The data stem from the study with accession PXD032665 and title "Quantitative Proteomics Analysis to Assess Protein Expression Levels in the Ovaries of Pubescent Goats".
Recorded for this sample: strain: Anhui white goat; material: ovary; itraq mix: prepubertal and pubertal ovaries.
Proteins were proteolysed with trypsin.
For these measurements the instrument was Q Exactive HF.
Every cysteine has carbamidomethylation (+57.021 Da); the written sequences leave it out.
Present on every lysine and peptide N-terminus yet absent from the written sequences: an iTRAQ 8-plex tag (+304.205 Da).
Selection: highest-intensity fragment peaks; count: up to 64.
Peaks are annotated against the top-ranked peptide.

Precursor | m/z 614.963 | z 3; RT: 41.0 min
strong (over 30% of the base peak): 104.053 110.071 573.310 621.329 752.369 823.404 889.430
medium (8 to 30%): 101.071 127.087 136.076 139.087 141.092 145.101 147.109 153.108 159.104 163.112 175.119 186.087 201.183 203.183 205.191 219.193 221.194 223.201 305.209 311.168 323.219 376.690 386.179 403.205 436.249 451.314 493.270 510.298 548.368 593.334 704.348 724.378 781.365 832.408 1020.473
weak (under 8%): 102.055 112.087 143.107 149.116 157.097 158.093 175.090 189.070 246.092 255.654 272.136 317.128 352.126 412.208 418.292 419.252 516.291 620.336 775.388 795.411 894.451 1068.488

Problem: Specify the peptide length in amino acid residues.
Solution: The peptide is 15 residues long.

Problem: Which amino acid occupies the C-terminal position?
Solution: Arginine, R.

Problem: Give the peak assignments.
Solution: Imm-Q = 101.07, Imm-M = 104.05, Imm-R-NH3 = 112.09, y1-NH3 = 158.09, y1 = 175.12, GQ internal = 186.09, MG internal = 189.07, MGG internal = 246.09, y2-NH3 = 272.14, GQM internal = 317.13, y3-NH3 = 386.18, y3 = 403.21, b1 = 436.25, b2 = 493.27, y4 = 516.29, y5 = 573.31, a3 = 593.33, b3 = 621.33, y6 = 704.35, a4 = 724.38, b4 = 752.37, y7 = 775.39, a5 = 795.41, b5 = 823.40, y8 = 832.41, y9 = 889.43, y10 = 1020.47, b8 = 1068.49

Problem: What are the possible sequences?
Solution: MGQMAMGGAMGINNR (0.99)

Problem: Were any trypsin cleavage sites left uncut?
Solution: Missed cleavages: none.

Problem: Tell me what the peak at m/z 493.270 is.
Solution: Ion: b2. m/z: 493.270. Corresponds to the first 2 residues (MG), charge 1+.

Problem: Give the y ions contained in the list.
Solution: y1, y3, y4, y5, y6, y7, y8, y9 and y10.

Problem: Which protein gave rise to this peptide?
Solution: Non-POU domain-containing octamer-binding protein (NONO, A0A452DKZ8), residues 383 to 397.